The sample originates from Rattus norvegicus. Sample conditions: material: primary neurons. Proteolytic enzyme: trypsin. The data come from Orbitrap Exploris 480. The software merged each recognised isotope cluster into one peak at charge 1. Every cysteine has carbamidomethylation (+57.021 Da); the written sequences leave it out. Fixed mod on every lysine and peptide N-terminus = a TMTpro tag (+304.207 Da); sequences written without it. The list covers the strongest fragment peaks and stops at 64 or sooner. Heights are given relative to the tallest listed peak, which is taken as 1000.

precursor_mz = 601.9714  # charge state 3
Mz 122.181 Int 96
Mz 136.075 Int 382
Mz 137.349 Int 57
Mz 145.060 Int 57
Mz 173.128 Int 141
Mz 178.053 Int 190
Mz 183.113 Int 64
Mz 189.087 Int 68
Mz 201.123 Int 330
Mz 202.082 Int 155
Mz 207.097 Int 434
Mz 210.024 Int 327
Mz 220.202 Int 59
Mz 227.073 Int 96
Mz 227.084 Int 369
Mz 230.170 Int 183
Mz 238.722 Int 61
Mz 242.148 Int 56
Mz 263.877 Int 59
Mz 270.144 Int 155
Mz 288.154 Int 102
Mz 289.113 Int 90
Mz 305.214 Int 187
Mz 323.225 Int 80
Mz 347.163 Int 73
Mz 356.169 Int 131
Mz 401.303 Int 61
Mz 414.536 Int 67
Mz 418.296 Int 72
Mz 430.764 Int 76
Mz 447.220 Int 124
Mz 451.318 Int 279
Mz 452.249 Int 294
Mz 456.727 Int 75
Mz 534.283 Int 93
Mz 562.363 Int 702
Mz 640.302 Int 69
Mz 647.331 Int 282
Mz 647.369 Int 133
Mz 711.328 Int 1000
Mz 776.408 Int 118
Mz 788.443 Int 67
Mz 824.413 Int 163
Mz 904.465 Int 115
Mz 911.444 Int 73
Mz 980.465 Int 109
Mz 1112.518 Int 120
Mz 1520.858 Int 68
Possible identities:
1) M(+15.99)SGDLSSNVTVSVTS, probability 90%
Modified residues: oxidation on M1
Chemical formula: C67[13C]7H127N17[15N]2O30S
Calculated mass: 1802.8892 Da
Precursor mass error: +1.7 ppm
Matched intensity: 36%
Bond coverage: 6 of 14
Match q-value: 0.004
Protein: Keratin, type II cytoskeletal 2 epidermal (KRT2, P35908)
Position in protein: 491-505
Organism: Homo sapiens
Cleavage: one end was not made by the enzyme
Order taken from the database: S2-D4, S7-N8, V9-V13, T14-S15
Interpreted peaks:
- 207.097: y2
- 452.249: b1
- 711.328: b4
- 824.413: b5
- 911.444: b6
- 1112.518: b8
- 189.087: y2-18
- 288.154: y3-18
- 647.331: b4-64
- 980.465: b7-18
- 289.113: internal SSN
- 305.214: intact tag